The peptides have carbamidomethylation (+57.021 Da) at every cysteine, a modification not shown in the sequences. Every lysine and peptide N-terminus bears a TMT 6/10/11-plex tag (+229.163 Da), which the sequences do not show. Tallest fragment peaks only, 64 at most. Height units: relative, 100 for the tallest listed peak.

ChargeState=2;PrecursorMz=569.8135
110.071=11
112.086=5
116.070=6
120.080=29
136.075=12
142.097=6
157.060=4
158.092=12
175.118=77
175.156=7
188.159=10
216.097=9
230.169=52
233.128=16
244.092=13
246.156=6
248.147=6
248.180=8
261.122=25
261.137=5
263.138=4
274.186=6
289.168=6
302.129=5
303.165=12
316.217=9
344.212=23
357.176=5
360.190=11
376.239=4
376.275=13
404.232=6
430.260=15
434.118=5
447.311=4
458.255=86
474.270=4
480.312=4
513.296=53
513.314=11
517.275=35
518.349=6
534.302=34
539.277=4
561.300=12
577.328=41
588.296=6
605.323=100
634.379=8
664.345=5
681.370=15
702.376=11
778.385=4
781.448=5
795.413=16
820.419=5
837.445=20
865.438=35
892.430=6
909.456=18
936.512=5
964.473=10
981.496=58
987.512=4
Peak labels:
- 175.118: y1
- 274.186: y2
- 534.302: y4
- 681.370: y5
- 795.413: y6
- 344.212: b1
- 458.255: b2
- 605.323: b3
- 702.376: b4
- 865.438: b5
- 158.092: y1-NH3
- 517.275: y4-NH3
- 664.345: y5-NH3
- 778.385: y6-NH3
- 588.296: b3-NH3
- 316.217: a1
- 430.260: a2
- 577.328: a3
- 837.445: a5
- 561.300: prec-NH3++
- 233.128: internal PY-CO
- 261.122: internal PY
- 263.138: internal YV
- 360.190: internal PYV
- 112.086: imm R-NH3
- 120.080: imm F
- 136.075: imm Y
- 230.169: cleaved tag
Sequences that fit:
1. NNFPYVR (prob. 99%)
PTMs: only the fixed ones
Chemical formula: C50[13C]4H80N13[15N]O13
Monoisotopic mass: 1137.6134 Da
Source protein: Collagen alpha-3(VI) chain (Col6a3, E9PWQ3)
Taxon: Mus musculus
Order not fixed by the main ion series: none

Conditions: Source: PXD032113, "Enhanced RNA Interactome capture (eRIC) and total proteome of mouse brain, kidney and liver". The sample comes from Mus musculus. Digestion protease: trypsin. Recorded on Orbitrap Fusion Lumos.